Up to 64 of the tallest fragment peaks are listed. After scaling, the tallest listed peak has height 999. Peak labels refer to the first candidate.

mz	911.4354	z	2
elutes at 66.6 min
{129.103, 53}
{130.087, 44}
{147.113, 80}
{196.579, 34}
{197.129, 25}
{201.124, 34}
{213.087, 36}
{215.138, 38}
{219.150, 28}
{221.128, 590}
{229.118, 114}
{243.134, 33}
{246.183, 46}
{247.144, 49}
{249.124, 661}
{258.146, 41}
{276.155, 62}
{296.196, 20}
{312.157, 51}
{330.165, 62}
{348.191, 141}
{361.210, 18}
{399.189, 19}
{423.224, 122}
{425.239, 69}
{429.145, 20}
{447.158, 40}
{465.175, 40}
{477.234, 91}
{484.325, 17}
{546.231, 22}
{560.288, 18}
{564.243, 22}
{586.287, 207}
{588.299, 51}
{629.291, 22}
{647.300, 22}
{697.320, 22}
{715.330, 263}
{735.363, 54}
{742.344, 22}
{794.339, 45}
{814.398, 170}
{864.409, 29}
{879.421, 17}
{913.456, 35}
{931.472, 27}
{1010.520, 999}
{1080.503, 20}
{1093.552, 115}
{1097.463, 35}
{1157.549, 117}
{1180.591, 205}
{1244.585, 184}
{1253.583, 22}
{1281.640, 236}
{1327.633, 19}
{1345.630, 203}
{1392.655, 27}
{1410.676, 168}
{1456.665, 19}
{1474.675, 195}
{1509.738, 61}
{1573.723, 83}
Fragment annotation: y1 (147.11); y2 (276.16); y3 (423.22); y4 (586.29); y5 (715.33); y6 (814.40); y8 (1010.52); y9 (1157.55); y10 (1244.59); y11 (1345.63); y12 (1474.68); b2 (249.12); b3 (348.19); b4 (477.23); y1-H2O (129.10); y1-NH3 (130.09); y2-H2O (258.15); y5-H2O (697.32); y9-CH4SO (1093.55); y10-CH4SO (1180.59); y11-CH4SO (1281.64); y11-H2O (1327.63); y12-CH4SO (1410.68); y12-H2O (1456.67); y13-CH4SO (1509.74); b6-H2O (647.30); b7-H2O (794.34); a2 (221.13); internal PV (197.13); internal VE-CO (201.12); internal FV-CO (219.15); internal VE (229.12); internal FV (247.14); internal PVV (296.20); internal VET-H2O (312.16); internal VET (330.17); internal PVVE (425.24); internal PVVEY (588.30)
Matches: {"TFVETSM[+15.9949]PVVEYFEK": 0.99}
Mods: oxidation on M7
Calculated monoisotopic mass: 1820.8543 Da
Precursor mass error: +1.1 ppm
Share of listed intensity explained: 88%
From protein: Uridylate kinase (SMACR_00632, A0A8S8ZXP7)
Measured neutral mass: 1820.856 Da

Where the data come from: Source organism: Sordaria macrospora. Sample details: strain: R19027 (wild type); genotype: wild type; genome: PRJNA391581; material: mycelium; time: 7 days; medium: BMM liquid medium; method: trypsin digestion, pH 8. Proteins were subjected to digestion with trypsin.